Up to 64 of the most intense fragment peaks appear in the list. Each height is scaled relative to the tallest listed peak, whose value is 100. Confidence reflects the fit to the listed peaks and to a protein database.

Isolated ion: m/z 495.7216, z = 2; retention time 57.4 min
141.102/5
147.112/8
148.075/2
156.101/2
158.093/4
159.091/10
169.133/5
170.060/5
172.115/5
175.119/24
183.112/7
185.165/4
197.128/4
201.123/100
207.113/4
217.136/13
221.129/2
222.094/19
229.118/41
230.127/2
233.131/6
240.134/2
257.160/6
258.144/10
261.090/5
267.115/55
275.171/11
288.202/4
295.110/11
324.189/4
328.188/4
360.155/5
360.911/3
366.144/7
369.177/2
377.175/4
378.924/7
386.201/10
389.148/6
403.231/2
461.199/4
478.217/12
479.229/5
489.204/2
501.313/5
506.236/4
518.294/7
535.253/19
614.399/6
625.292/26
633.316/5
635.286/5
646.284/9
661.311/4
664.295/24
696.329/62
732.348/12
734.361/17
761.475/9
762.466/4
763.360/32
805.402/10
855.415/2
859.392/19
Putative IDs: {"MYAFTSDR": "99%"}
Mods: none | Monoisotopic mass: 989.4277 Da | Error: +1.0 ppm | Share of listed intensity explained: 29% | Cleavages seen: 5 of 7 | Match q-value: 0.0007 | Protein match: Proton-coupled zinc antiporter SLC30A8 (Slc30a8, P0CE46) | Organism: Rattus norvegicus | Neutral mass: 989.429 Da | Order not fixed by the main ion series: F4-T5, S6-D7
Ion assignments:
* 175.119 = y1 +R
* 377.175 = y3 +SD
* 625.292 = y5 +FT
* 696.329 = y6 +A
* 859.392 = y7 +Y
* 295.110 = b2 +MY
* 366.144 = b3 +A
* 158.093 = y1-NH3
* 461.199 = y4-NH3
* 267.115 = a2

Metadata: Sample origin: Rattus norvegicus. Proteins were subjected to digestion with trypsin. How were the spectra acquired? On Q Exactive, using HCD.